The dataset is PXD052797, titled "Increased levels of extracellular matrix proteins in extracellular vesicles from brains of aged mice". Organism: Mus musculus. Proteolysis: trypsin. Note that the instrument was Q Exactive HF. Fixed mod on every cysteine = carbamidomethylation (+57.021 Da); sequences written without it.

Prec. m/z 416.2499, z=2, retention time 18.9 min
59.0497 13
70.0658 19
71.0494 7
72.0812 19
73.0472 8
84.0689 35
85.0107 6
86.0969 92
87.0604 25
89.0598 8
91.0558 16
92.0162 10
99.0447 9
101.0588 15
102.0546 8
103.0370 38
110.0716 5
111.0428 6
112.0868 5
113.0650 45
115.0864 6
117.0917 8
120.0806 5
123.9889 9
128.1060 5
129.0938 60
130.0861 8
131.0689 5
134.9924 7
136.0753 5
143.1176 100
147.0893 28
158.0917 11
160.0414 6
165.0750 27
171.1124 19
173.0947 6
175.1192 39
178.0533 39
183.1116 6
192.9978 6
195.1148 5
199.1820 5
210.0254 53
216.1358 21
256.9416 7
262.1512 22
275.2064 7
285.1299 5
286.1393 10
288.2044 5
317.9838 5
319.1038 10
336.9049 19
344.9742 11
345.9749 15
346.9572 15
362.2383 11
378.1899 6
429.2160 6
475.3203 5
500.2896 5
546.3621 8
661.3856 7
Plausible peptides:
1. GLDALSKK (near certain, 99%)
Formula: C36H66N10O12
Monoisotopic mass: 830.4862 Da
Intensity explained: 25%
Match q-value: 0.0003
Protein: Ryanodine receptor 2 (Ryr2, E9Q401)
Position in protein: 432-439
Observed mass: 830.485 Da
Peak identities: 86.0969 (imm(L/I)), 130.0861 (y1-NH3), 143.1176 (a2), 171.1124 (b2), 275.2064 (y2), 286.1393 (b3), 362.2383 (y3), 475.3203 (y4), 546.3621 (y5), 661.3856 (y6)